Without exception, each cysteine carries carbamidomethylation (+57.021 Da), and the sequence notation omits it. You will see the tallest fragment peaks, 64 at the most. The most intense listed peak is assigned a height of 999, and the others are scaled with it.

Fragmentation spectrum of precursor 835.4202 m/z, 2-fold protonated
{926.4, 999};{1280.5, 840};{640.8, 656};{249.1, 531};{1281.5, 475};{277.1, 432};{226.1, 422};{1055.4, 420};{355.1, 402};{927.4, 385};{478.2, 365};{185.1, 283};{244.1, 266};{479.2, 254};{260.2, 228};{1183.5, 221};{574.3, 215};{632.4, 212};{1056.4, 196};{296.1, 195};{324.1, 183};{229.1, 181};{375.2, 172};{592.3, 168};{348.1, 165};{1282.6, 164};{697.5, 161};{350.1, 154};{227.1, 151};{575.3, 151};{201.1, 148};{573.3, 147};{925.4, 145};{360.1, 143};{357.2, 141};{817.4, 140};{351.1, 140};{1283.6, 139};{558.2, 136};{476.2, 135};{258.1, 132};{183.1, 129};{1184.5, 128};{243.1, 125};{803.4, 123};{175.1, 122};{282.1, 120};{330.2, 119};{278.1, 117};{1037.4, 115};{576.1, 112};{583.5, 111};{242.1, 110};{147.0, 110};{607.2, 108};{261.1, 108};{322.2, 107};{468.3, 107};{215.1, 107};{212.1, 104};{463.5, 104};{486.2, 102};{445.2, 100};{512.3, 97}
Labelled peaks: 185.1 y1, 249.1 a2, 277.1 b2, 282.1 y2, 512.3 y4, 592.3 y10(2+), 640.8 y11(2+), 697.5 y12(2+), 925.4 b8-NH3, 926.4 y8, 927.4 y8+i, 1037.4 y9-H2O, 1055.4 y9, 1056.4 y9+i, 1183.5 y10, 1184.5 y10+i, 1280.5 y11, 1281.5 y11+i
Candidate peptides:
1. LYLPQEPTSEETPR[Label:13C(6)15N(4)], probability 0.99
Mass error: +1.4 ppm
Cleavages seen: 8 of 13
Protein: Serine/threonine-protein kinase N3 (PKN3, Q6P5Z2)
Protein's organism: Homo sapiens

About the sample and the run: Species of origin: Homo sapiens. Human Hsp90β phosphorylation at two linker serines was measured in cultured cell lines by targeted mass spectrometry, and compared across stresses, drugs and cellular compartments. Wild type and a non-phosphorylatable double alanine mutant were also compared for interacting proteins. MS used: Orbitrap Fusion. Fragment tolerance: 0.5 m/z.